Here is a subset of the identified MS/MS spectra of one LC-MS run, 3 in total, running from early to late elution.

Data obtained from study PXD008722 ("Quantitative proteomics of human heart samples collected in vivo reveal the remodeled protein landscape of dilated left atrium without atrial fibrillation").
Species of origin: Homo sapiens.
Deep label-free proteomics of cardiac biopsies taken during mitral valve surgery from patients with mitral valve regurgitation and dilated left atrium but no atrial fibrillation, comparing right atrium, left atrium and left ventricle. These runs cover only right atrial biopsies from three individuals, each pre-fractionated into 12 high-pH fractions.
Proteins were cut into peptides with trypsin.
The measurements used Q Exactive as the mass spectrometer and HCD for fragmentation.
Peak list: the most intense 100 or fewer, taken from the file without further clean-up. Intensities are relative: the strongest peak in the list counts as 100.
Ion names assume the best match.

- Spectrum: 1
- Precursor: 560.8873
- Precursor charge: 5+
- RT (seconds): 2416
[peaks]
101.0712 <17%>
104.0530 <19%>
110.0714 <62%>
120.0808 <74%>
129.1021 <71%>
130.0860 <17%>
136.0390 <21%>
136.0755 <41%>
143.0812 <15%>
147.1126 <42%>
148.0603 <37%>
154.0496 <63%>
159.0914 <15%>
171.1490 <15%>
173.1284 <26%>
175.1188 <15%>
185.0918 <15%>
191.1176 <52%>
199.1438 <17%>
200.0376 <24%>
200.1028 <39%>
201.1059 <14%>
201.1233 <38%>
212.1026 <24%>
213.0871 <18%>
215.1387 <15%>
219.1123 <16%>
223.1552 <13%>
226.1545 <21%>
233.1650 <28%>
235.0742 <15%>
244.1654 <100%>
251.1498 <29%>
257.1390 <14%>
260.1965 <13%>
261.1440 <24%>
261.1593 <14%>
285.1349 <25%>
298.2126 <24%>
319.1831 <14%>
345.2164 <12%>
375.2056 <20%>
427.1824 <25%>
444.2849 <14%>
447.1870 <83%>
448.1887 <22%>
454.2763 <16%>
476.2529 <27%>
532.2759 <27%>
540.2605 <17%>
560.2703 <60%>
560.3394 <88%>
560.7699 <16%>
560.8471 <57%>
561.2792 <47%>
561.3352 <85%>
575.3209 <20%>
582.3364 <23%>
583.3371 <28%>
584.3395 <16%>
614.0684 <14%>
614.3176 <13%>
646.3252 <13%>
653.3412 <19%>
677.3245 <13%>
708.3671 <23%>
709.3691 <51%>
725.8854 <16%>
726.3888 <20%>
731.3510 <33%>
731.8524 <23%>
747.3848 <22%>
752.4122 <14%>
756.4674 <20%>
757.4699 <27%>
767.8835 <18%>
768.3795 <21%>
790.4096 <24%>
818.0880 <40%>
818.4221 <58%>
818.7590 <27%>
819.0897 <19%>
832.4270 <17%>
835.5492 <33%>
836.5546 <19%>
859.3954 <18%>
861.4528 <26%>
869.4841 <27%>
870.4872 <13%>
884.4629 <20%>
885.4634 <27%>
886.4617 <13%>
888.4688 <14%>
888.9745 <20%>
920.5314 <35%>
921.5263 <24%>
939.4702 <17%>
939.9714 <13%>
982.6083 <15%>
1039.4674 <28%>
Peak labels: M immonium 104.0530, H immonium 110.0714, y1-18 129.1021, y1-17 130.0860, Y immonium 136.0755, y1 147.1126, a2 173.1284, b2 201.1233, y2-18 226.1545, y2 244.1654, y3 375.2056, internal-PDVD 427.1824, internal-DVTM 447.1870, internal-DVTM M+1 448.1887, y4 476.2529, y5 575.3209, internal-PDVDLH 677.3245, y14^2 767.8835, y14^2 M+1 768.3795, y22^3 818.0880, y22^3 M+1 818.4221, y22^3 M+2 818.7590, y22^3 M+3 819.0897, y16^2 888.4688, y16^2 M+1 888.9745, y9 1039.4674
Best hit: ISM[Oxidation]PDVDLHLKGPNVKGEYDVTMPK picked at isotope +1 (90%)
Elemental formula: C123H199N31O39S2
Monoisotopic mass: 2798.3983 Da
Order not shown by the fragments: I1-S2, P4-H9, L10-K11, G12-K16, G17-D20

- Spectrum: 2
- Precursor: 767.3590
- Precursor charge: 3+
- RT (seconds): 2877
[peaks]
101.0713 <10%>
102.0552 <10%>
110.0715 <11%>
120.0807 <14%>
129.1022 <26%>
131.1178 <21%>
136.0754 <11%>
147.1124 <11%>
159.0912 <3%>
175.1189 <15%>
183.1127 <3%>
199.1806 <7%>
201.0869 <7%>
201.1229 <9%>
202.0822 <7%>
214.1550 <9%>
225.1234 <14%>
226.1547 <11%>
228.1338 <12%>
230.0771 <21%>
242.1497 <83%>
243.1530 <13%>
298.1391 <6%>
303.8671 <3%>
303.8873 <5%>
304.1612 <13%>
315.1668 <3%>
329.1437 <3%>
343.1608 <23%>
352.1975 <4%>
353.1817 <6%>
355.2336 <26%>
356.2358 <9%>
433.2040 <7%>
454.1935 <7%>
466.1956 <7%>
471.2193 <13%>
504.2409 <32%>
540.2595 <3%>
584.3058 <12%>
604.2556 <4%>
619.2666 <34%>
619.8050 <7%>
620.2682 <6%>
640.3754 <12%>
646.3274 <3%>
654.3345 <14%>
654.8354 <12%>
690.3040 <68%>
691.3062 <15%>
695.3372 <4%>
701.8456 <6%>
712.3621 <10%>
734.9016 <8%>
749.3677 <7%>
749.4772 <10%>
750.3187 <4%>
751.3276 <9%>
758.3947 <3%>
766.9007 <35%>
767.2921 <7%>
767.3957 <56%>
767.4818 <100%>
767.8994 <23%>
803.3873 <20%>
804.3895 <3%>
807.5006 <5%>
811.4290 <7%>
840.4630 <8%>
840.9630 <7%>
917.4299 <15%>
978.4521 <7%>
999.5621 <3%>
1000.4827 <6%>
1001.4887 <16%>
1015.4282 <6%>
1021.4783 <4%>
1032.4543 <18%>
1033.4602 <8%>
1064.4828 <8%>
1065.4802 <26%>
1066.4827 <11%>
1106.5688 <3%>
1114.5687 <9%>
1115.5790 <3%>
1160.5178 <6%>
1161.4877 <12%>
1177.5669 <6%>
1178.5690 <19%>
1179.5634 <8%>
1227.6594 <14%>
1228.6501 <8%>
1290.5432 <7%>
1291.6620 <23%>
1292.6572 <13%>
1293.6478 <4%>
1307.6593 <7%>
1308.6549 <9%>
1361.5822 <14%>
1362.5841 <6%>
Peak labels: Q immonium 101.0713, E immonium 102.0552, y1 175.1189, a2 202.0822, b2 230.0771, y2 304.1612, a3 315.1668, internal-QAE 329.1437, b3 343.1608, internal-LQL 355.2336, internal-LQL M+1 356.2358, y3 433.2040, b4-17 454.1935, b4 471.2193, y4 504.2409, b5 584.3058, y5 619.2666, y5 M+1 620.2682, y6 690.3040, y6 M+1 691.3062, b6-17 695.3372, b6 712.3621, y7 803.3873, y7 M+1 804.3895, b7 811.4290, y8 917.4299, y9-17 1015.4282, y9 1032.4543, y9 M+1 1033.4602, y11 1290.5432, y12 1361.5822, y12 M+1 1362.5841
Best hit: NDLQLQVQAEQ[Deamidated]DNLADAEER (90%)
Elemental formula: C93H150N28O40
Monoisotopic mass: 2299.0564 Da
Order not shown by the fragments: N1-D2, E10-Q11

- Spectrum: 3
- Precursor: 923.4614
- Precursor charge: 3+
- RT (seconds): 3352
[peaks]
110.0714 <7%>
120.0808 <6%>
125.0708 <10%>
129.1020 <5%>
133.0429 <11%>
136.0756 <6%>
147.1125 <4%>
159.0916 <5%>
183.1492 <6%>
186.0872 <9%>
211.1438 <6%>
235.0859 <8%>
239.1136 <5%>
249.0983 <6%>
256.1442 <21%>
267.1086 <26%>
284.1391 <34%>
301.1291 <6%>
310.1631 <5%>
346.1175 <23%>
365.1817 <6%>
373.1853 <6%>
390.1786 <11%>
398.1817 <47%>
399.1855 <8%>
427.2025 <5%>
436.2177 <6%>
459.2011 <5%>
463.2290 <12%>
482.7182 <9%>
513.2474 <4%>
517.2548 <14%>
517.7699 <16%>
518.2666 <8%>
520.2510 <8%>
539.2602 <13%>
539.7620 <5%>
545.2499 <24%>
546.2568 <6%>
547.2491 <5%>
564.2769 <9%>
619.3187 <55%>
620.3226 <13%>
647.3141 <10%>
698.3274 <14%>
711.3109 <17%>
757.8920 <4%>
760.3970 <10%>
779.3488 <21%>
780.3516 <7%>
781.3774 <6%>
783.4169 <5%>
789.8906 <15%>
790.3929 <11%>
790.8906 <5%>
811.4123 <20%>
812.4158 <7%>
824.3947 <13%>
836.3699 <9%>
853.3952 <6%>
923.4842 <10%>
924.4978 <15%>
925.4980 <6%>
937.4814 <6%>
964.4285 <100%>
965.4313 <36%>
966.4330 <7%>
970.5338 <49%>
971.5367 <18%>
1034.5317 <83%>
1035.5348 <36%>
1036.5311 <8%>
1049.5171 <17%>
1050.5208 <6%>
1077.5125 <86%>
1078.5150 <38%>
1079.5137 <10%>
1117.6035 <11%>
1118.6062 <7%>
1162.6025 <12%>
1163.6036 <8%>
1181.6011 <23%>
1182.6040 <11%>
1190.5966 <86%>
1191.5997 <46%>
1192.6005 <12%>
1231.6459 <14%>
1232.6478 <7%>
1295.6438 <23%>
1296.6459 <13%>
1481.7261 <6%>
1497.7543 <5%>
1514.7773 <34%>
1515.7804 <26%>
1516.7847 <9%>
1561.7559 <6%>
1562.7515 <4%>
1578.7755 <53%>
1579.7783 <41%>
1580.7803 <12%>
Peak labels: H immonium 110.0714, F immonium 120.0808, y1-18 129.1020, C(cam) immonium 133.0429, y1 147.1125, W immonium 159.0916, internal-IP-28 183.1492, internal-GQ 186.0872, internal-IP 211.1438, a2 239.1136, b2-18 249.0983, internal-PW-28 256.1442, b2 267.1086, internal-PW 284.1391, internal-WN 301.1291, b6^2 310.1631, internal-C[Carbamidomethyl]GQ 346.1175, y2 365.1817, b7^2 390.1786, internal-PWN 398.1817, internal-PWN M+1 399.1855, y3 436.2177, internal-C[Carbamidomethyl]GQI 459.2011, b4 463.2290, b9^2 482.7182, internal-PVGVC[Carbamidomethyl] 513.2474, y8^2 517.7699, y8^2 M+1 518.2666, b5 520.2510, b10^2 539.2602, b10^2 M+1 539.7620, internal-PWNF 545.2499, internal-PWNF M+1 546.2568, y4-17 547.2491, y4 564.2769, b6 619.3187, b6 M+1 620.3226, y5-64 647.3141, y5 711.3109, y12-64^2 757.8920, y6-64 760.3970, b7 779.3488, b7 M+1 780.3516, y12-17^2 781.3774, y12^2 789.8906, y12^2 M+1 790.3929, y12^2 M+2 790.8906, y6 824.3947, b8 836.3699, y7 937.4814, b9 964.4285, b9 M+1 965.4313, b9 M+2 966.4330, y8-64 970.5338, y8-64 M+1 971.5367, y8 1034.5317, y8 M+1 1035.5348, y8 M+2 1036.5311, a10 1049.5171, a10 M+1 1050.5208, b10 1077.5125, b10 M+1 1078.5150, b10 M+2 1079.5137, y9-64 1117.6035, y9-64 M+1 1118.6062, a11 1162.6025, a11 M+1 1163.6036, y9 1181.6011, y9 M+1 1182.6040, b11 1190.5966, b11 M+1 1191.5997, b11 M+2 1192.6005, y10-64 1231.6459, y10-64 M+1 1232.6478, y10 1295.6438, y10 M+1 1296.6459, y11 1481.7261, y12-64 1514.7773, y12-64 M+1 1515.7804, y12-64 M+2 1516.7847, y12-17 1561.7559, y12-17 M+1 1562.7515, y12 1578.7755, y12 M+1 1579.7783, y12 M+2 1580.7803
Best hit: HEPVGVC[Carbamidomethyl]GQIIPWNFPLLM[Oxidation]QAW[Dioxidation]K (90%)
Elemental formula: C128H190N32O33S2
Monoisotopic mass: 2767.3614 Da
Order not shown by the fragments: H1-E2, P3-V4